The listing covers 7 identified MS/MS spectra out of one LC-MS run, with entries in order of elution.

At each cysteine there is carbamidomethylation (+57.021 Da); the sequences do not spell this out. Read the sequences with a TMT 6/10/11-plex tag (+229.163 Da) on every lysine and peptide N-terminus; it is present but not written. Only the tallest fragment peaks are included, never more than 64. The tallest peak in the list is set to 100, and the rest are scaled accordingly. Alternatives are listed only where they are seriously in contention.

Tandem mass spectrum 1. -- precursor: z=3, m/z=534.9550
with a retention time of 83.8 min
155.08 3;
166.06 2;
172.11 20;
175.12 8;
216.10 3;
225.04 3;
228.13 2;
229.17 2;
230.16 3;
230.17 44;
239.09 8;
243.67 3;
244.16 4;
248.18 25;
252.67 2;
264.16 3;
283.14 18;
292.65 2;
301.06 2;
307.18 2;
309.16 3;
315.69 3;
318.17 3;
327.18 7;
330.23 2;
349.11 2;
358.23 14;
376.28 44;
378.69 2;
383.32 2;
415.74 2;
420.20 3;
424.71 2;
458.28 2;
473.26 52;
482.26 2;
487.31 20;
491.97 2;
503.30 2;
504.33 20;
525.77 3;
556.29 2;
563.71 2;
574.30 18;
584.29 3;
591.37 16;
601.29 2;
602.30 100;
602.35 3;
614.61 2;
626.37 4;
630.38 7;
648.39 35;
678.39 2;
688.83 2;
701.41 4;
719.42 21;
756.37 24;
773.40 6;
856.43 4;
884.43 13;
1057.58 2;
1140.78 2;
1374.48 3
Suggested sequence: QDEPGQAGSQK
Confidence: 99%
Runners-up: none found
Explained intensity: 76% | Organism: Homo sapiens
Fragment assignments: internal PG at 155.08, internal SQ at 216.10, cleaved tag at 230.17, y2-NH3 2+ at 244.16, y2 2+ at 252.67, internal PGQ at 283.14, y4-H2O 2+ at 315.69, a1 at 330.23, b1 at 358.23, y1 at 376.28, b2 at 473.26, y2-NH3 at 487.31, y2 at 504.33, a3 at 574.30, b3-H2O at 584.29, y3 at 591.37, b3 at 602.30, y4-H2O at 630.38, y4 at 648.39, y5-H2O at 701.41, y5 at 719.42, b5 at 756.37, a6 at 856.43, b6 at 884.43

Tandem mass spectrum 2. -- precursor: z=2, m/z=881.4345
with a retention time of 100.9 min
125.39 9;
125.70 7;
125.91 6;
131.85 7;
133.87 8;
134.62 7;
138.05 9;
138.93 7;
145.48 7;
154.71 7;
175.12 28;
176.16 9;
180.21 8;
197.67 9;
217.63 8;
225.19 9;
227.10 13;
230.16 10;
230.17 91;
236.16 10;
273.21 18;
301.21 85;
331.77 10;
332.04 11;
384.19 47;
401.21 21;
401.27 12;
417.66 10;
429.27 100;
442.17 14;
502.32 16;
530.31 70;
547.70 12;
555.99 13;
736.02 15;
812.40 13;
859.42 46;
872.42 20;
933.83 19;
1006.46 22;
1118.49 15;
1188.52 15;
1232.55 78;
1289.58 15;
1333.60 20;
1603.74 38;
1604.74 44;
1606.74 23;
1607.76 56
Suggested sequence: AQTPESCGSLTPER
Confidence: 90%
Runners-up: none found
Explained intensity: 56% | Organism: Homo sapiens
Fragment assignments: y1 at 175.12, internal PE at 227.10, cleaved tag at 230.17, a1 at 273.21, b1 at 301.21, y3-NH3 at 384.19, y3 at 401.21, a2 at 401.27, b2 at 429.27, a3 at 502.32, b3 at 530.31, parent-H2O 2+ at 872.42, y9 at 1006.46, y11 at 1232.55, y12 at 1333.60

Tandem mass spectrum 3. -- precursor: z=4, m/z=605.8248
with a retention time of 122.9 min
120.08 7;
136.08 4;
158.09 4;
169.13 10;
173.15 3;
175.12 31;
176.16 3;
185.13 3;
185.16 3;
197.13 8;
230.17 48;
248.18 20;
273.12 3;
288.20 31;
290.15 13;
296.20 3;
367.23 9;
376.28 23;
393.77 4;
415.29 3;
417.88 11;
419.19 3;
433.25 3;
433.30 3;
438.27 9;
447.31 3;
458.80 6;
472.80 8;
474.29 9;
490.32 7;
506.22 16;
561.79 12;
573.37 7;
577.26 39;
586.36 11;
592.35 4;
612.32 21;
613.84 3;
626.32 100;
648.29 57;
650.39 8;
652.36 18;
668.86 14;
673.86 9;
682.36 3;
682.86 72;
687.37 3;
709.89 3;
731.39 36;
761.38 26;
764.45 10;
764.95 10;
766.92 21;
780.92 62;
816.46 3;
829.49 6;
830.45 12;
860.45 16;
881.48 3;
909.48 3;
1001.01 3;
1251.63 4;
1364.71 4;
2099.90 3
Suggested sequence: HAVDGRQEEIPVVIAASEDR
Confidence: 99%
Runners-up: none found
Explained intensity: 70% | Organism: Homo sapiens
Fragment assignments: y1-NH3 at 158.09, internal PV-CO at 169.13, y1 at 175.12, internal IA at 185.13, internal PV at 197.13, cleaved tag at 230.17, y2-NH3 at 273.12, y2 at 290.15, internal PVV at 296.20, b1 at 367.23, b9 3+ at 417.88, y3 at 419.19, b6 2+ at 433.25, b2 at 438.27, y4 at 506.22, b8 2+ at 561.79, y5 at 577.26, b9 2+ at 626.32, y6 at 648.29, b4 at 652.36, b10-H2O 2+ at 673.86, b10 2+ at 682.86, b11 2+ at 731.39, y7 at 761.38, b12 2+ at 780.92, b13 2+ at 830.45, y8 at 860.45, b9 at 1251.63, b10 at 1364.71

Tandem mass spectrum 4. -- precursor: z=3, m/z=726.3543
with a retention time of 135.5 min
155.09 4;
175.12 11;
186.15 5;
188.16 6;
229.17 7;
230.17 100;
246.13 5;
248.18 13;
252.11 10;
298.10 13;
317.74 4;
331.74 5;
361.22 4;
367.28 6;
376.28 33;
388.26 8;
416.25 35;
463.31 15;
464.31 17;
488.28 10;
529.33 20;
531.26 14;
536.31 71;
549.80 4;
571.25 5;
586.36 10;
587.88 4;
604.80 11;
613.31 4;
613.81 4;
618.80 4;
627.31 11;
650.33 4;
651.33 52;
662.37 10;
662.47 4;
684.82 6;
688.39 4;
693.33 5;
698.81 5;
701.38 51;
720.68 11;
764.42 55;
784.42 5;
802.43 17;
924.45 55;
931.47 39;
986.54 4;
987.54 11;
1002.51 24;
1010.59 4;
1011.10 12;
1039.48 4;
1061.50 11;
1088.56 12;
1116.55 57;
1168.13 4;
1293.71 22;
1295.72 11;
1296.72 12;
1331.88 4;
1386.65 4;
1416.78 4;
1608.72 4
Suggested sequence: WLGDTEANHCLDCK
Confidence: 99%
Runners-up: none found
Explained intensity: 72% | Organism: Homo sapiens
Fragment assignments: cleaved tag at 230.17, internal NH at 252.11, internal HC at 298.10, y1 at 376.28, a1 at 388.26, b1 at 416.25, b2 at 529.33, y6 2+ at 531.26, y2 at 536.31, b3 at 586.36, b9-NH3 2+ at 618.80, b9 2+ at 627.31, y3 at 651.33, b10-NH3 2+ at 698.81, b4 at 701.38, parent-NH3 3+ at 720.68, y4 at 764.42, b5-H2O at 784.42, b5 at 802.43, y5 at 924.45, b6 at 931.47, b7 at 1002.51, y6 at 1061.50, a8 at 1088.56, b8 at 1116.55

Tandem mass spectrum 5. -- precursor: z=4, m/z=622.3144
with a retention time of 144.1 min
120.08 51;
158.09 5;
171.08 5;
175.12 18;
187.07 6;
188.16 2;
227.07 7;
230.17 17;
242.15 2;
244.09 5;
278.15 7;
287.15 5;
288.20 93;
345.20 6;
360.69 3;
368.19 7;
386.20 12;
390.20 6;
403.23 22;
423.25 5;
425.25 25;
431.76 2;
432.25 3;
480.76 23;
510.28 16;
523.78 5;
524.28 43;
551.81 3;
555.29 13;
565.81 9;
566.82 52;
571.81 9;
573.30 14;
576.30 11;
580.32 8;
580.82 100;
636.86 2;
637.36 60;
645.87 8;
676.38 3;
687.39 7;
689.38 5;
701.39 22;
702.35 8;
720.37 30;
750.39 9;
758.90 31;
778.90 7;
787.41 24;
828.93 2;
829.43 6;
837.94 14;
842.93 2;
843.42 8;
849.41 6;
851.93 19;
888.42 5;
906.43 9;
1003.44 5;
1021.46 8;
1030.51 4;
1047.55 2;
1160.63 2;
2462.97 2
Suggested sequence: CSVIRDSLLQDGEFSM(+15.99)DLR
Confidence: 90%
Runners-up: none found
Explained intensity: 74% | Organism: Homo sapiens
Fragment assignments: immonium F at 120.08, y1-NH3 at 158.09, y1 at 175.12, internal GE at 187.07, cleaved tag at 230.17, internal LQ at 242.15, internal QD at 244.09, y2 at 288.20, y3-NH3 at 386.20, b1 at 390.20, y3 at 403.23, b5 2+ at 423.25, b6 2+ at 480.76, b7 2+ at 524.28, b8-H2O 2+ at 571.81, y5-CH4SO at 573.30, b3 at 576.30, b8 2+ at 580.82, b9 2+ at 637.36, b4 at 689.38, b10 2+ at 701.39, y6-CH4SO at 720.37, b11-NH3 2+ at 750.39, b11 2+ at 758.90, b12-NH3 2+ at 778.90, b12 2+ at 787.41, b13-H2O 2+ at 842.93, b13-NH3 2+ at 843.42, y7-CH4SO at 849.41, b13 2+ at 851.93, y8-CH4SO at 906.43, y9-CH4SO at 1021.46, b7-NH3 at 1030.51, b7 at 1047.55, b8 at 1160.63

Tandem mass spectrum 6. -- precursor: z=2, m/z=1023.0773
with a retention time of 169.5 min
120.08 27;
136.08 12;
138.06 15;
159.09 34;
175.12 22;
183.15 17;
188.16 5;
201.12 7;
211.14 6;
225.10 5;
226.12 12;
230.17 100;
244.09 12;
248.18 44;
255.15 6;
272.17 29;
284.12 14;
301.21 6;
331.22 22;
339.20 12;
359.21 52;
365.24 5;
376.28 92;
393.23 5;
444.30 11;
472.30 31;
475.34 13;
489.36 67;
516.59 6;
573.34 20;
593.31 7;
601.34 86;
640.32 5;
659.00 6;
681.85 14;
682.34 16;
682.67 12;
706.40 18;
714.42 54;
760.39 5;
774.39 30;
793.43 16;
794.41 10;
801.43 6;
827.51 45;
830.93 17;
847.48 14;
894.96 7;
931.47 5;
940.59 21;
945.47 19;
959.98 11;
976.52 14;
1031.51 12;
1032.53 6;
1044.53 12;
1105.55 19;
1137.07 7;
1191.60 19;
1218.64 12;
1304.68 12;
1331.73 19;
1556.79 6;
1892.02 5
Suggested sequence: EIEILIEENEDLK
Confidence: 99%
Runners-up: none found
Explained intensity: 55% | Organism: Homo sapiens
Fragment assignments: cleaved tag at 230.17, internal EN at 244.09, a1 at 331.22, b1 at 359.21, y1 at 376.28, a2 at 444.30, b2 at 472.30, y2 at 489.36, a3 at 573.34, b3 at 601.34, b4 at 714.42, b5 at 827.51, y5 at 847.48, b6 at 940.59, y6 at 976.52, y7 at 1105.55, y8 at 1218.64, y9 at 1331.73, b11 at 1556.79

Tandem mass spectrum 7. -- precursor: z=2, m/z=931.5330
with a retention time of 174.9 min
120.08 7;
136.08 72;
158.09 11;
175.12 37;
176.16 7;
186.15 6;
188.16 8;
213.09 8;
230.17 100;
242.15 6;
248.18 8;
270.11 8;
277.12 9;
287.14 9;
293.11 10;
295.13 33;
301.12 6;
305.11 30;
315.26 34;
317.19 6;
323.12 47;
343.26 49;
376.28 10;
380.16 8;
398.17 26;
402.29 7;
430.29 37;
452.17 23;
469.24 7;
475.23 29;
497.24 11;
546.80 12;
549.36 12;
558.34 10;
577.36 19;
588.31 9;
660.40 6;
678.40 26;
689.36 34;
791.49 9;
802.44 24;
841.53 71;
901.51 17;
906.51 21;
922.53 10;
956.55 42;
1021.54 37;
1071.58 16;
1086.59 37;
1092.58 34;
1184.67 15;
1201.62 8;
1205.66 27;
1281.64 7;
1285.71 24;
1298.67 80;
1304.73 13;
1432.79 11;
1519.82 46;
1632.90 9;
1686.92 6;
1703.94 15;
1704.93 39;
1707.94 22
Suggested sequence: LSFTLDDALVLQAAR
Confidence: 99%
Runners-up: none found
Explained intensity: 52% | Organism: Homo sapiens
Fragment assignments: immonium F at 120.08, y1-NH3 at 158.09, y1 at 175.12, cleaved tag at 230.17, internal LQ at 242.15, a1 at 315.26, y3 at 317.19, b1 at 343.26, a2 at 402.29, b2 at 430.29, a3 at 549.36, y5 at 558.34, b3 at 577.36, b4-H2O at 660.40, b4 at 678.40, b5 at 791.49, y8 at 841.53, b6 at 906.51, parent-H2O 2+ at 922.53, y9 at 956.55, b7 at 1021.54, y10 at 1071.58, b8 at 1092.58, y11 at 1184.67, b9 at 1205.66, y12 at 1285.71, b10 at 1304.73, y13 at 1432.79, y14 at 1519.82

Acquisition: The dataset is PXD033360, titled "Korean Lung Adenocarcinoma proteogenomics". Species of origin: Homo sapiens. Digestion protease: trypsin. Fragmentation was carried out by HCD, with Q Exactive as the instrument.